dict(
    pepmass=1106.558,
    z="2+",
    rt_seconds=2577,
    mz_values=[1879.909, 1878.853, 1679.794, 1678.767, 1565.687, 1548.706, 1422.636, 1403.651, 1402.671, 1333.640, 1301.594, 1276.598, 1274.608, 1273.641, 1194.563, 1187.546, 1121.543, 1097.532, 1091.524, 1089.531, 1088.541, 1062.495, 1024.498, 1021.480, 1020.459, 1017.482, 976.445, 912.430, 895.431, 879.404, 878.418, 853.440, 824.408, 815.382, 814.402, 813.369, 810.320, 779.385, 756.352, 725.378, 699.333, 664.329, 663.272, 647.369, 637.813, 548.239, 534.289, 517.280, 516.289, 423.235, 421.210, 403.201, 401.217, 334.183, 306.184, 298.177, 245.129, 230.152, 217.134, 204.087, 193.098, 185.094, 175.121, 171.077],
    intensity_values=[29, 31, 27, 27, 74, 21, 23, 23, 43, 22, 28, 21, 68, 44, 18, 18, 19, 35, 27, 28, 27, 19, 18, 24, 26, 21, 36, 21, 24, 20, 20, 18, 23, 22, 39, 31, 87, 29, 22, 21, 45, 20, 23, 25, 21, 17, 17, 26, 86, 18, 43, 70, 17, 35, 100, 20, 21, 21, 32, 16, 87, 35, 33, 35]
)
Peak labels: 824.41 = y7, 895.43 = y8, 1024.50 = y9, 1187.55 = y10, 1301.59 = y11, 1402.67 = y12, 1565.69 = y13, 1678.77 = y14, 334.18 = b2, 421.21 = b3, 534.29 = b4, 647.37 = b5, 878.42 = y8-NH3, 1548.71 = y13-NH3, 403.20 = b3-H2O, 516.29 = b4-H2O, 193.10 = a1, 306.18 = a2, 1097.53 = precursor-H2O++
Matches:
1. (+57.02)-YISLIYTNYEAGKDDYVK (confidence 0.70)
Measured neutral mass: 2211.101 Da

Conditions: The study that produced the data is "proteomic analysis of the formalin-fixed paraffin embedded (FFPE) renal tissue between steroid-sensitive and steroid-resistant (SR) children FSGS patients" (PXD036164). The analysed material came from Homo sapiens. The peptides result from digestion with trypsin. Recorded with HCD fragmentation (instrument: Q Exactive HF).